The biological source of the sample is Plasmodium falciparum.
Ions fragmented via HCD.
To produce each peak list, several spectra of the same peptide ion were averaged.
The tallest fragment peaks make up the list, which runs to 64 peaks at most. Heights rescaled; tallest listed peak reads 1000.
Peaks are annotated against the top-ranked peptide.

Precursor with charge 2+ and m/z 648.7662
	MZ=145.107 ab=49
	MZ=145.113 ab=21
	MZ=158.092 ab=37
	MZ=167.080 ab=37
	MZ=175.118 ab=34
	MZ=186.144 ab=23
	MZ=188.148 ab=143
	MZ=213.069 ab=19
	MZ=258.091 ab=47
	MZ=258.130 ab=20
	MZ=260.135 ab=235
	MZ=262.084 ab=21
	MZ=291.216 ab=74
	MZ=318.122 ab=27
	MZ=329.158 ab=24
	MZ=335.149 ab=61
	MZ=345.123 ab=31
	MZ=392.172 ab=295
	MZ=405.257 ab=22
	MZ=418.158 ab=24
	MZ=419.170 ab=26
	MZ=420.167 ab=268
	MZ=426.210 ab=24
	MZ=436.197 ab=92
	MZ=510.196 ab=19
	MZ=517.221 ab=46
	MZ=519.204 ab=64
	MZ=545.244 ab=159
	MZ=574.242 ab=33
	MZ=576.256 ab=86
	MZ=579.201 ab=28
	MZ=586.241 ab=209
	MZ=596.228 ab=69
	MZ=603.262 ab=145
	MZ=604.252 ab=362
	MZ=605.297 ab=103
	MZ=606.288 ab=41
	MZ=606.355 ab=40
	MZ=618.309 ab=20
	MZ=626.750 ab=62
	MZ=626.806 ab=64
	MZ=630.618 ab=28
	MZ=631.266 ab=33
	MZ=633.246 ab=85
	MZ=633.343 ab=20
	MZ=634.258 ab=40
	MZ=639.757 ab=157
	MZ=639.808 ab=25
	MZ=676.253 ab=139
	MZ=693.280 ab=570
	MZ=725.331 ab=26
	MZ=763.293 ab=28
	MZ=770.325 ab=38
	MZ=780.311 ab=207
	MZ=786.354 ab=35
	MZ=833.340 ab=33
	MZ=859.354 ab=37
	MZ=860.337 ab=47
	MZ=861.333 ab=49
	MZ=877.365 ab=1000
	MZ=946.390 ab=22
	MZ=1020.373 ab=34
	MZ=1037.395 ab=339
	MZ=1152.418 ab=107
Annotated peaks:
ion	m/z
y1 +R	175.118
y2 +C[+57.0215]	335.149
y3 +T	436.197
y4 +C[+57.0215]	596.228
y5 +P	693.280
y6 +S	780.311
y7 +P	877.365
y8 +C[+57.0215]	1037.395
y8^2	519.204
b1 +[+144.1021]-D	260.135
b2 +C[+57.0215]	420.167
b3 +P	517.221
b4 +S	604.252
b6 +PC[+57.0215]	861.333
y1-NH3	158.092
y2-NH3	318.122
y3-NH3	419.170
y4-NH3	579.201
y5-NH3	676.253
y6-NH3	763.293
y7-H2O	859.354
y7-NH3	860.337
y8-NH3	1020.373
y8-H2O^2	510.196
b4-H2O	586.241
a2	392.172
a4	576.256
a6	833.340
parent-H2O^2	639.757
internal C[+57.0215]P	258.091
internal C[+57.0215]T	262.084
internal C[+57.0215]PS	345.123
cleaved tag	145.107
What it could be:
- [+144.1021]-DC[+57.0215]PSPC[+57.0215]TC[+57.0215]R	99%
Residues whose order the peaks leave open: none